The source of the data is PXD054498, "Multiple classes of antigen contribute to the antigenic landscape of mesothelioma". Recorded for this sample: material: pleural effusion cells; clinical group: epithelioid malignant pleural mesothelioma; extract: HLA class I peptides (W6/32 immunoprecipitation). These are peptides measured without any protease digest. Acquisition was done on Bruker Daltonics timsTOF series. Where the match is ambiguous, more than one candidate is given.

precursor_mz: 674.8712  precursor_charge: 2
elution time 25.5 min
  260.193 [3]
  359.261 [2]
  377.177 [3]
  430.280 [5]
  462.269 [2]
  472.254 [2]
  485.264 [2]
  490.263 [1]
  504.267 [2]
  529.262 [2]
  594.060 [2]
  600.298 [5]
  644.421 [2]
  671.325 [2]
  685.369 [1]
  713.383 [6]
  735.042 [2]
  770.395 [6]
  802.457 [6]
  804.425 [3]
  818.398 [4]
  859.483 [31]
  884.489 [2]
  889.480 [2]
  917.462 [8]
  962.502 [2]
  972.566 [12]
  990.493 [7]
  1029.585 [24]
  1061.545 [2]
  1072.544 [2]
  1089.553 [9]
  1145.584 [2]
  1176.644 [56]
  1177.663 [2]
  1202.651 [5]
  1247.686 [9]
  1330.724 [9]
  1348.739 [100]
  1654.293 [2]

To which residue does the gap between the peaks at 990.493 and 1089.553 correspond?
The observed gap, 99.060, agrees with the residue mass of valine (V), 99.068.

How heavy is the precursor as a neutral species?
1347.728 Da, i.e. (m/z − 1.00728) × 2.

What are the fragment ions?
  260.193 y2 +LK
  359.261 y3 +V
  802.457 y7
  859.483 y8 +G
  972.566 y9 +L
  1029.585 y10 +G
  1176.644 y11 +F
  1247.686 y12 +A
  377.177 b4
  490.263 b5 +L
  804.425 b8 +GKE
  990.493 b10 +DA
  1089.553 b11 +V
  1202.651 b12 +L
  472.254 b5-H2O
  529.262 b6-H2O
  1072.544 b11-NH3
  462.269 a5
  1061.545 a11
  1348.739 prec
  1177.663 y11 isotope

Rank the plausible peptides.
TAFGLGKEDAVLK
Probability correct: 99%